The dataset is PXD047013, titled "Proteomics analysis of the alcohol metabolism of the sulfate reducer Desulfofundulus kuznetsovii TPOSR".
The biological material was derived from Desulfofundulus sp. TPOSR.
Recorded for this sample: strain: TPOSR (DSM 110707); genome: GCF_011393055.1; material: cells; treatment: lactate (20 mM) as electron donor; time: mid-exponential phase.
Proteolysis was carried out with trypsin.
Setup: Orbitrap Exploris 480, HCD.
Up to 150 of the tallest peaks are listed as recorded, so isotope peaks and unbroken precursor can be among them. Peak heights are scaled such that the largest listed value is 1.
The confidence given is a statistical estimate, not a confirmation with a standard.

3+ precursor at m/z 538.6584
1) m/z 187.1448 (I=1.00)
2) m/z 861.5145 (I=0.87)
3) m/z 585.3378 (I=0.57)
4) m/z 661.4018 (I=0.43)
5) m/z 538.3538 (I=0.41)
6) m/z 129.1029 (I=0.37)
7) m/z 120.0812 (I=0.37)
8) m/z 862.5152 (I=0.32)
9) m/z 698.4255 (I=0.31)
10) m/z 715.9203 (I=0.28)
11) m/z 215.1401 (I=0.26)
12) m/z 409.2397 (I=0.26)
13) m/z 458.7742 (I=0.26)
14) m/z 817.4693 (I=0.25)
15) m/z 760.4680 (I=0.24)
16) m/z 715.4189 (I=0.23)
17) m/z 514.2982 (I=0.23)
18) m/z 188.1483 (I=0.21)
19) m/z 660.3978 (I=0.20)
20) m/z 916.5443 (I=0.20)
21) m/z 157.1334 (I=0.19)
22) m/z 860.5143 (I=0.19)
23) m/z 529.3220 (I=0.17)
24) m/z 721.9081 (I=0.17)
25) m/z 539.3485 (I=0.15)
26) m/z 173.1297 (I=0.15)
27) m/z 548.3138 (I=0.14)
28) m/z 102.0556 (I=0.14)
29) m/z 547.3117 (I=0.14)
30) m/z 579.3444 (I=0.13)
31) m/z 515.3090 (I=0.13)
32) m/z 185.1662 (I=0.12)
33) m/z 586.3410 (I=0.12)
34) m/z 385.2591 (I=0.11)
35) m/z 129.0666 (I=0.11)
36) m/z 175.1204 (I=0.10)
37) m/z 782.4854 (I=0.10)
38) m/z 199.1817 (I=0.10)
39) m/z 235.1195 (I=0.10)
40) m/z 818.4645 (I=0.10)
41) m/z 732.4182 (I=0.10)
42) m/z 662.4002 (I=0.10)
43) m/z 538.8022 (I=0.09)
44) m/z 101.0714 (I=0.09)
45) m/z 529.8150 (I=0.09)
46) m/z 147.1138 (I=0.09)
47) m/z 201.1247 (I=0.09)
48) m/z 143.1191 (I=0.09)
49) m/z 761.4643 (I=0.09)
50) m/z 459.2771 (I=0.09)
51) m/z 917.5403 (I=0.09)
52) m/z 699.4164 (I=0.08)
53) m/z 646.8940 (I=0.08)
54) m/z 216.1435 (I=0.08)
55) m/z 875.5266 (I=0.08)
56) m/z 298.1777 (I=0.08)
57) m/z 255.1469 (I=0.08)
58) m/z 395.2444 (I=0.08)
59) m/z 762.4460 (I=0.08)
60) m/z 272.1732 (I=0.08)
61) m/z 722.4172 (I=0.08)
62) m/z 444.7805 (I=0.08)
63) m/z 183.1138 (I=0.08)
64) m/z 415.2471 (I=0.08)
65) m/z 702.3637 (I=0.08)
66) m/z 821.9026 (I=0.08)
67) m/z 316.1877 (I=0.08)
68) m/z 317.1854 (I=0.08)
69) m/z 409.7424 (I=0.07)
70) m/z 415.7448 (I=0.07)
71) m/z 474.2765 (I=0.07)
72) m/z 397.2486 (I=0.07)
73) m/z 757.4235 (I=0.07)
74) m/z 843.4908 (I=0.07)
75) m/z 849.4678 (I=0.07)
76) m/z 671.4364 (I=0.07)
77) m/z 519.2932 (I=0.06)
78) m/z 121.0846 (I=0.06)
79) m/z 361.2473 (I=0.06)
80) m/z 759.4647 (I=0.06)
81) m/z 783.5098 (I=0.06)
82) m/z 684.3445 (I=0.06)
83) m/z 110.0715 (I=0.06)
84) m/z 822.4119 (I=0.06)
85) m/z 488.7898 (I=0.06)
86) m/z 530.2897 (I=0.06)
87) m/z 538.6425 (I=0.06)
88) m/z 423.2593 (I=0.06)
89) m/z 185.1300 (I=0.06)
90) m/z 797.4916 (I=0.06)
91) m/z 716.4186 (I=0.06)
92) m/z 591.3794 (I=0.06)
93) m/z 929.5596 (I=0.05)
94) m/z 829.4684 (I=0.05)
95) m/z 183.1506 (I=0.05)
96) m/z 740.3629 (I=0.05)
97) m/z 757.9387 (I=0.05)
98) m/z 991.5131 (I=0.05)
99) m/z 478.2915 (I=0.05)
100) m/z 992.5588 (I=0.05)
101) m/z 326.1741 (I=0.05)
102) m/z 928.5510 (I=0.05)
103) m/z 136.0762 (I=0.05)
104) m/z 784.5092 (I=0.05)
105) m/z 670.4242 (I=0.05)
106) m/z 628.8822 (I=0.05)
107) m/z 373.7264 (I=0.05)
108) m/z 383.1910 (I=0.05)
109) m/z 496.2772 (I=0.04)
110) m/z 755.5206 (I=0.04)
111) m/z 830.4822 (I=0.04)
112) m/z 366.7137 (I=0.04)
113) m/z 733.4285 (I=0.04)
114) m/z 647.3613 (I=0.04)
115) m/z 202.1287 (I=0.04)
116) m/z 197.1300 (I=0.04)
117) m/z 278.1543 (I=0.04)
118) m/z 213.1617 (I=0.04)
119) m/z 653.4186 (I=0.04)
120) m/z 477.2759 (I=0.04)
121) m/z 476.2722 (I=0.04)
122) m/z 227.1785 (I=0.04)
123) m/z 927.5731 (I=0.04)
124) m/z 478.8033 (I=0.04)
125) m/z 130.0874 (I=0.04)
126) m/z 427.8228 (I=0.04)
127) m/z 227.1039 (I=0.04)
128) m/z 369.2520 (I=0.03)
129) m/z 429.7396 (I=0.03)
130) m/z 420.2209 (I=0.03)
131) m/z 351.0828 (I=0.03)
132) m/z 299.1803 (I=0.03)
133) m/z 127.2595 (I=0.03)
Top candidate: ALHRLPEVLAEIPR
Reliability: 99%
Close rivals: none found
Modifications: none
Elemental formula: C73H124N22O19
Theoretical neutral mass: 1612.9413 Da
Precursor error: +7.5 ppm
Neutral mass: 1612.953 Da
Order taken from the database: A1-L2, P6-E7
Marked peaks:
| m/z | ion |
|---|---|
| 102.0556 | E immonium |
| 110.0715 | H immonium |
| 157.1334 | a2 |
| 175.1204 | y1 |
| 185.1300 | b2 |
| 255.1469 | y2-NH3 |
| 272.1732 | y2 |
| 326.1741 | int PEV |
| 385.2591 | y3 |
| 409.2397 | b7++ |
| 409.7424 | b7++ 13C |
| 458.7742 | b8++ |
| 459.2771 | b8++ 13C |
| 478.2915 | b4 |
| 514.2982 | y4 |
| 515.3090 | b9++ |
| 585.3378 | y5 |
| 586.3410 | y5 13C |
| 591.3794 | b5 |
| 646.8940 | y11++ |
| 670.4242 | b6-H2O |
| 698.4255 | y6 |
| 715.4189 | y12++ |
| 715.9203 | y12++ 13C |
| 716.4186 | y12++ 13C2 |
| 797.4916 | y7 |
| 817.4693 | b7 |
| 916.5443 | b8 |
| 917.5403 | b8 13C |
Probably co-isolated: TLTVIADTLK, 2+, precursor 537.83. Ions: y1 147.1138, b2 215.1401, b3 316.1877, y3 361.2473, y4 476.2722, y5 547.3117, y6 660.3978, y7 759.4647, y8 860.5143